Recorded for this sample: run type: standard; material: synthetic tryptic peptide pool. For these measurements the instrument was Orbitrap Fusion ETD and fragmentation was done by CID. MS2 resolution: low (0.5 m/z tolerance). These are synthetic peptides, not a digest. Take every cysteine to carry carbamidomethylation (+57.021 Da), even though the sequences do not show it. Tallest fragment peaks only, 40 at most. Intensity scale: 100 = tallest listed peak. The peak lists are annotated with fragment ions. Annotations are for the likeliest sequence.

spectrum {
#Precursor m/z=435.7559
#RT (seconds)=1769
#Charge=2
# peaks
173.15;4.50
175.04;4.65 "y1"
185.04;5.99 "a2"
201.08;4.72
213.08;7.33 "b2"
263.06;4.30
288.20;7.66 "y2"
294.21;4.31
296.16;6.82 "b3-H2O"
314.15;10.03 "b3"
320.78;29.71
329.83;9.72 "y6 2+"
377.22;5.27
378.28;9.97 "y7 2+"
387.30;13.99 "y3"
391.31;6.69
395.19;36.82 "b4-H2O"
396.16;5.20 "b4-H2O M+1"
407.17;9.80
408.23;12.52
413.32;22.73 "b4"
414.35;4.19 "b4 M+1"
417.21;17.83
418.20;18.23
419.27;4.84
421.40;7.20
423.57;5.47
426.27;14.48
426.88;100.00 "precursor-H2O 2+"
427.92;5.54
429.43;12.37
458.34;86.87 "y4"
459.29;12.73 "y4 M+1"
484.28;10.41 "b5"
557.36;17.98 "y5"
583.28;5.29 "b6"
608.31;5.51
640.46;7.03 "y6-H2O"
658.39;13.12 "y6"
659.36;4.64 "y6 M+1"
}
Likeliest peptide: DPTVAVLR (99%)
Chemical formula: C38H67N11O12
Monoisotopic mass: 869.4971 Da
Backbone bonds with an ion: 7 of 7
Measured neutral mass: 869.497 Da
Order not shown by the fragments: none